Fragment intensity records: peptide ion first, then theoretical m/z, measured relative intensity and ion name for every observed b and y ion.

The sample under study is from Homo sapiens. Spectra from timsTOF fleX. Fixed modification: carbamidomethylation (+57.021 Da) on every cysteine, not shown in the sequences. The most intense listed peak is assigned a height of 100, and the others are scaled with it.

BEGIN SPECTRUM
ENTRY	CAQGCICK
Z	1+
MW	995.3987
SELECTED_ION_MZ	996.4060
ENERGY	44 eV
Peak m/z     RA           annotation
577.186      68           b5
580.258      51           y4
637.280      71           y5
690.270      100          b6
765.338      26           y6
850.300      42           b7
END SPECTRUM

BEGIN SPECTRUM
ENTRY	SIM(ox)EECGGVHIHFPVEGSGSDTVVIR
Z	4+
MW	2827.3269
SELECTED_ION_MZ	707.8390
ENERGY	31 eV
Peak m/z     RA           annotation
387.271      66           y3
395.227      65           y7²⁺
423.738      47           y8²⁺
486.340      34           y4
495.764      64           y10²⁺
587.388      100          y5
606.244      60           b5
658.346      64           y13²⁺
683.798      83           b12²⁺
702.414      58           y6
731.880      54           y14²⁺
789.446      58           y7
800.410      8            y15²⁺
846.468      50           y8
855.392      83           b15²⁺
856.952      9            y16²⁺
880.318      26           b8
933.500      55           y9
948.424      52           b17²⁺
979.386      19           b9
990.521      17           y10
991.940      54           b18²⁺
1020.451     30           b19²⁺
1112.052     60           y21²⁺
1119.564     8            y11
1172.004     58           b22²⁺
1218.632     52           y12
1315.685     35           y13
END SPECTRUM

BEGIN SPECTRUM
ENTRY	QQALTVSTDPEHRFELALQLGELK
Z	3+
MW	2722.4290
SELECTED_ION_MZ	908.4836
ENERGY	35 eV
Peak m/z     RA           annotation
542.293      56           b5
559.345      50           y5
654.315      100          b12²⁺
777.444      79           y13²⁺
890.491      72           y15²⁺
944.468      43           b9
998.529      83           y17²⁺
1042.045     29           y18²⁺
1091.579     69           y19²⁺
1142.103     95           y20²⁺
1232.627     32           b22²⁺
1234.163     48           y22²⁺
END SPECTRUM

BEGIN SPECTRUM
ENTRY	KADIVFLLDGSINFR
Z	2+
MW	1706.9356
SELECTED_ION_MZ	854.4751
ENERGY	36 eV
Peak m/z     RA           annotation
315.166      79           b3
428.250      73           b4
436.230      64           y3
527.319      86           b5
674.387      94           b6
693.368      100          y6
787.471      100          b7
808.395      33           y7
900.555      46           b8
921.479      36           y8
1015.582     26           b9
1034.563     59           y9
1181.631     35           y10
1272.720     45           b12
1280.700     11           y11
END SPECTRUM